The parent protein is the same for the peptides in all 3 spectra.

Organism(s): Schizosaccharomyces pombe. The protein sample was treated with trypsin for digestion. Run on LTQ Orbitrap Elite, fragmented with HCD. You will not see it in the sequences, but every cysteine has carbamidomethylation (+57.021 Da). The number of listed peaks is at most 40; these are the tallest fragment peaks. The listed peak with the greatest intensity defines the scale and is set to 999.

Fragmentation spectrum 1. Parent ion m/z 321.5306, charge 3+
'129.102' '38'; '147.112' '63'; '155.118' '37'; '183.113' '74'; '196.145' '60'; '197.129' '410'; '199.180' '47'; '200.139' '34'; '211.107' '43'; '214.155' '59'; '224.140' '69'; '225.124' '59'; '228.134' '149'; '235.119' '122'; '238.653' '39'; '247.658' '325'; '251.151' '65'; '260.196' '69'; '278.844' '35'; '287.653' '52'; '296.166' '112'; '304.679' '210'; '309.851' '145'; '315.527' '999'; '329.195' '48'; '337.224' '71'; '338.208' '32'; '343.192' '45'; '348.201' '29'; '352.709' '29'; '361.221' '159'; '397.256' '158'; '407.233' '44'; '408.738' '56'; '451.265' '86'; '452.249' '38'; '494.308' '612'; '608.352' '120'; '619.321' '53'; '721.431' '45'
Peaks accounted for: 147.112 y1 +K, 260.196 y2 +L, 397.256 y3 +H, 494.308 y4 +P, 247.658 y4(2+), 608.352 y5 +N, 304.679 y5(2+), 721.431 y6 +L, 361.221 y6(2+), 278.844 y7(3+) +L, 408.738 b7(2+), 129.102 y1-H2O, 296.166 y5-NH3(2+), 352.709 y6-NH3(2+), 224.140 b2-H2O, 225.124 b2-NH3, 337.224 b3-H2O, 338.208 b3-NH3, 451.265 b4-H2O, 452.249 b4-NH3, 343.192 b6-H2O(2+), 214.155 a2, 315.527 prec-H2O(3+), 200.139 LN-CO internal, 228.134 LN internal, 235.119 PH internal, 251.151 HL internal, 348.201 PHL internal
Proposed sequence: QLLNPHLK
Posterior probability: 99%

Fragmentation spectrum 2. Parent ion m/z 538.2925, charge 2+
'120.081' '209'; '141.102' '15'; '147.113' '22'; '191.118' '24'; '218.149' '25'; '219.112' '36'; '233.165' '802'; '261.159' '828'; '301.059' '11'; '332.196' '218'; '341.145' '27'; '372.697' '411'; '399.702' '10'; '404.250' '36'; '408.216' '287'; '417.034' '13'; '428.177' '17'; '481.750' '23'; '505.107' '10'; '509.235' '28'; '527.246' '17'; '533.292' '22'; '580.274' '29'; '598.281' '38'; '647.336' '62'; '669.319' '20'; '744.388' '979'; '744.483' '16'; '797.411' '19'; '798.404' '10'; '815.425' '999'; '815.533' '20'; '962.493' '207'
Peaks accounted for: 147.113 y1 +K, 218.149 y2 +A, 404.250 y4 +SV, 533.292 y5 +E, 647.336 y6 +N, 744.388 y7 +P, 372.697 y7(2+), 815.425 y8 +A, 408.216 y8(2+), 962.493 y9 +F, 481.750 y9(2+), 261.159 b2 +LF, 332.196 b3 +A, 797.411 y8-H2O, 798.404 y8-NH3, 399.702 y8-NH3(2+), 233.165 a2, 191.118 FA-CO internal, 219.112 FA internal, 341.145 PNE internal, 428.177 PNES internal, 527.246 PNESV internal, 598.281 PNESVA internal, 120.081 Imm-F
Proposed sequence: LFAPNESVAK
Posterior probability: 99%

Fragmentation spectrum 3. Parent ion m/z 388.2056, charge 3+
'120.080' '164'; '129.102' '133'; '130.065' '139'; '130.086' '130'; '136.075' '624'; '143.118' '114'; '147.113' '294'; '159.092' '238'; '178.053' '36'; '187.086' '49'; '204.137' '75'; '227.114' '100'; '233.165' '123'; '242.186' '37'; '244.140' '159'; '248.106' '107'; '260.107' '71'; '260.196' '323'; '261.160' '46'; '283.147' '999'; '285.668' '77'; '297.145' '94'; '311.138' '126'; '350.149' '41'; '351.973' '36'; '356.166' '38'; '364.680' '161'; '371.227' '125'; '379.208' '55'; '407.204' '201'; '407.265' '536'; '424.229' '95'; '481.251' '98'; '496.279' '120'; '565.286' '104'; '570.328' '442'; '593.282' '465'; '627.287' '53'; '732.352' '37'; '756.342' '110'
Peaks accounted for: 147.113 y1 +K, 260.196 y2 +L, 407.265 y3 +F, 204.137 y3(2+), 570.328 y4 +Y, 285.668 y4(2+), 244.140 b2 +SR, 407.204 b3 +Y, 593.282 b4 +W, 297.145 b4(2+), 756.342 b5 +Y, 129.102 y1-H2O, 130.086 y1-NH3, 242.186 y2-H2O, 227.114 b2-NH3, 379.208 a3, 565.286 a4, 233.165 FL-CO internal, 261.160 FL internal, 311.138 YF internal, 350.149 YW internal, 120.080 Imm-F, 136.075 Imm-Y, 159.092 Imm-W
Proposed sequence: SRYWYFLK
Posterior probability: 99%

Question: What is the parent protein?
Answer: Large ribosomal subunit protein eL20A (rpl2001, P0CT68).

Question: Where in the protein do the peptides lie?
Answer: LFAPNESVAK (28-37), SRYWYFLK (38-45), QLLNPHLK (141-148).

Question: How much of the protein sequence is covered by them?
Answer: Coverage 15% (26/176 residues).